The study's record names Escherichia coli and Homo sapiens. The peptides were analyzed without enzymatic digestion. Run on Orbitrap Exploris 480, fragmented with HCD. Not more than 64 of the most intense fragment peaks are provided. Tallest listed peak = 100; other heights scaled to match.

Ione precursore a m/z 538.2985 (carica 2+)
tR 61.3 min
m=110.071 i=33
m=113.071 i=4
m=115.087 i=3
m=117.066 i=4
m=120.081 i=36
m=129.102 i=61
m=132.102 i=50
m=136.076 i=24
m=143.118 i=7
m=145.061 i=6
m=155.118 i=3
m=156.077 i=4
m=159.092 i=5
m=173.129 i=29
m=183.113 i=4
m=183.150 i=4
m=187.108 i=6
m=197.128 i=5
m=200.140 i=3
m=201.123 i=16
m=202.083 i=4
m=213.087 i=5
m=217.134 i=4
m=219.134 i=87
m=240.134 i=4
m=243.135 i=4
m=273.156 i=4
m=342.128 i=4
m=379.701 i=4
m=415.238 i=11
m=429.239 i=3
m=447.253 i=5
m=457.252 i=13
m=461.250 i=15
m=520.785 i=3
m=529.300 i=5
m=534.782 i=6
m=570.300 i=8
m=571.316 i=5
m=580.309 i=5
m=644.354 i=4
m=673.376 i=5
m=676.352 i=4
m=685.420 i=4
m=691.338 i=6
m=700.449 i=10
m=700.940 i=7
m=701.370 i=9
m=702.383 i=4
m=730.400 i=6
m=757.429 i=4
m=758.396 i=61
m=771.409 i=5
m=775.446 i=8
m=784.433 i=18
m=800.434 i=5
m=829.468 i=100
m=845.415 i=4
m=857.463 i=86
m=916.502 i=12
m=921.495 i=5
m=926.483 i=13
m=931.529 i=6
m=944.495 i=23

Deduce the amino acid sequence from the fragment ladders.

The precursor ion (m/z 538.2985, charge 2+) has a neutral mass of 1074.582 Da.

y-ion series, C-terminus onward, starting at 19.018 (water plus a proton):
y1 132.102: +113.084 = L/I
y2 219.134: +87.032 = S
y 775.446: +556.312 = a stretch that the mass alone does not identify
y 931.529: +156.083 = a mass that would fit R, or G + V
What remains between the final y ion and the whole peptide (MH+)? 144.06 = a mass that would fit G + S

Starting from a proton (1.007), the b series reads from the N-terminus:
b2 145.061: +144.054 = a mass that would fit G + S
b3 202.083: +57.022 = G
b5 457.252: +255.169 = a mass that would fit R + V
b7 701.370: +244.118 = a mass that would fit F + P, or L/I + M
b8 758.396: +57.026 = G
b9 857.463: +99.067 = V
b10 944.495: +87.032 = S
Whole peptide (MH+, less water) minus the last b ion: 113.08 = L/I

Across the two ladders, b 202.083 to the complement of y 775.446: 99.07 = V
Across the two ladders, b 457.252 to the complement of y 775.446: 156.10 = R

Combined: {144.054}GVR{244.118}GVSL. These steps give only the mass of each gap. L is written for L/I.

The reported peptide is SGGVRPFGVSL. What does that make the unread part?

SG weighs 144.053, for the gap of 144.054.
PF weighs 244.121, for the gap of 244.118.
Total: 1074.582 Da calculated, 1074.582 Da from the precursor.

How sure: 99%
Peak annotations:
- 829.468: a9
- 219.134: y2
- 857.463: b9
- 758.396: b8
- 132.102: y1
- 120.081: imm. F
- 944.495: b10
- 201.123: y2-H2O
- 457.252: b5
- 926.483: b10-H2O
- 916.502: a10
- 701.370: b7
- 775.446: y7
- 145.061: b2
- 187.108: VS internal
- 730.400: a8
- 931.529: y9
- 673.376: a7
- 379.701: b8^2
- 202.083: b3
- 117.066: a2
- 757.429: y7-H2O
- 429.239: b9^2